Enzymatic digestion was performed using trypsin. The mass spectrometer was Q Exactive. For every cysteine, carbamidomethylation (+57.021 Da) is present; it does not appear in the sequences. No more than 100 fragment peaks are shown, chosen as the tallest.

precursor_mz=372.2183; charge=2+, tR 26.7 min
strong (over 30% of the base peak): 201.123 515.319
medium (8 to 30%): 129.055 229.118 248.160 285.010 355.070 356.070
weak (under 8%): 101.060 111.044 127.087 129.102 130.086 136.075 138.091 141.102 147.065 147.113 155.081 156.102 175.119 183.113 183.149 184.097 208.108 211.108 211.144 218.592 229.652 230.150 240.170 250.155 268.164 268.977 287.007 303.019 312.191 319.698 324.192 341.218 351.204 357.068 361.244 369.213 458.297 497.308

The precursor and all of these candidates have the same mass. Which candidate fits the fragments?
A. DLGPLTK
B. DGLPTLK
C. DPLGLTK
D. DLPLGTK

A = DLGPLTK. In terms of matched b and y ions, the counts are 7 for A, 4 for B, 3 for C and 4 for D.

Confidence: 0.99
Annotation: 201.12 = a2, 515.32 = y5, 248.16 = y2, 229.12 = b2, 155.08 = int(GP), 369.21 = int(GPLT), 458.30 = y4, 129.10 = y1-H2O, 147.11 = y1, 268.16 = int(LGP), 230.15 = y2-H2O, 127.09 = int(GP-CO), 497.31 = y5-H2O, 130.09 = y1-NH3, 229.65 = y4++, 361.24 = y3, 312.19 = int(PLT), 183.15 = int(PL-CO), 211.14 = int(PL), 211.11 = b2-H2O